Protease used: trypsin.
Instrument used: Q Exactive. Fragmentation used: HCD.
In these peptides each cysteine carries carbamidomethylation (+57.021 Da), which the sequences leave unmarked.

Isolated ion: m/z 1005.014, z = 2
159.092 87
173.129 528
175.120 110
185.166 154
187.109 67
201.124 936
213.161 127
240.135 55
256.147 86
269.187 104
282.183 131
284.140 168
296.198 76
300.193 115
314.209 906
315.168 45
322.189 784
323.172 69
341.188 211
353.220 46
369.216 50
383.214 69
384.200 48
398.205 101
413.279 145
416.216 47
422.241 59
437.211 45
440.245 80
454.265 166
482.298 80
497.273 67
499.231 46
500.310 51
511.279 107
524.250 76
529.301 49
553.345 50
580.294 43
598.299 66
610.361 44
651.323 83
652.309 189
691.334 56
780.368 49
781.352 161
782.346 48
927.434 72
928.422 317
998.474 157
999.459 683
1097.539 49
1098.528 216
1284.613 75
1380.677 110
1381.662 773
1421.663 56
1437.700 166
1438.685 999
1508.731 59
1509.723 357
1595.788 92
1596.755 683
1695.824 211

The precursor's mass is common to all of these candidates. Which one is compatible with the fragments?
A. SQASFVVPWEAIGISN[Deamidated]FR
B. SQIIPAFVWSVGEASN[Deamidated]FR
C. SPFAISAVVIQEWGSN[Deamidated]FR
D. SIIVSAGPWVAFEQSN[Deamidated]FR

D = SIIVSAGPWVAFEQSN[Deamidated]FR.

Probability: 99%
Annotation: imm. W at 159.092, a2 at 173.129, y1 at 175.120, int(IV-28) at 185.166, int(VS) at 187.109, b2 at 201.124, int(IV) at 213.161, int(PW-28) at 256.147, int(IVS-18) at 282.183, int(PW) at 284.140, b3-18 at 296.198, int(IVS) at 300.193, b3 at 314.209, int(VSAG) at 315.168, y2 at 322.189, b4 at 413.279, b5-18 at 482.298, b5 at 500.310, y4 at 524.250, b7-18 at 610.361, y5 at 652.309, y11^2 at 691.334, y6 at 781.352, y7 at 928.422, y8 at 999.459, y9 at 1098.528, y10 at 1284.613, y11 at 1381.662, y12-17 at 1421.663, y12 at 1438.685, y13 at 1509.723, y14 at 1596.755, y15 at 1695.824